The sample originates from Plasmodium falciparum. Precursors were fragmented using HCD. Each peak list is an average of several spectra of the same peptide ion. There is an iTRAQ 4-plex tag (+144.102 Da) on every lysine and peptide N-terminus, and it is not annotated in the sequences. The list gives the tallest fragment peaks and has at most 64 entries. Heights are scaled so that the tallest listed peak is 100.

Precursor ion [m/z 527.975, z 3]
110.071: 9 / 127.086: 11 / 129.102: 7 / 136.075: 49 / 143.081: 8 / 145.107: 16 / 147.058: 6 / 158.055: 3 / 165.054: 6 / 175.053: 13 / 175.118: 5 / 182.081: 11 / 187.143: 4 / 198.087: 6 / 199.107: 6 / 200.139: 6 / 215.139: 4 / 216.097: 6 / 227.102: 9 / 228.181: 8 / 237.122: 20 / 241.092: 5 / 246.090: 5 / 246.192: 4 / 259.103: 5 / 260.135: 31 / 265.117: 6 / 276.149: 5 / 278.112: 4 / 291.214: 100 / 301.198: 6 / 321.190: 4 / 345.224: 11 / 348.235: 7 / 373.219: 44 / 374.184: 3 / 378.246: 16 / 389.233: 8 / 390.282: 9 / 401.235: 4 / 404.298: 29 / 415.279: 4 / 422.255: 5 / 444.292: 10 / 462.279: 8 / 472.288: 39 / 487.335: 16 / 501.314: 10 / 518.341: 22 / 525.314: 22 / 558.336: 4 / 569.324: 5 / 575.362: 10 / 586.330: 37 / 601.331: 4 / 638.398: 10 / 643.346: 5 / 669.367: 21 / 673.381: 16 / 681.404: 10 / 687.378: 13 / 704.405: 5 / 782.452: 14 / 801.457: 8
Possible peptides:
- DIVNTITYNLK	firm
Mods: only the fixed ones; Formula: C66[13C]6H120N16[15N]2O21; Explained intensity: 62%; Bond coverage: 10 of 10; Order taken from the database: none
Explained peaks:
mz,ion
136.075,Y immonium
145.107,whole tag
187.143,int TI-CO
198.087,int NT-H2O
215.139,int TI
216.097,int NT
237.122,int TY-CO
260.135,b1
265.117,int TY
278.112,int YN
291.214,y1
345.224,a2
373.219,b2
404.298,y2
444.292,a3
472.288,b3
501.314,y3-NH3
518.341,y3
558.336,a4
586.330,b4
669.367,b5-H2O
681.404,y4
687.378,b5
782.452,y5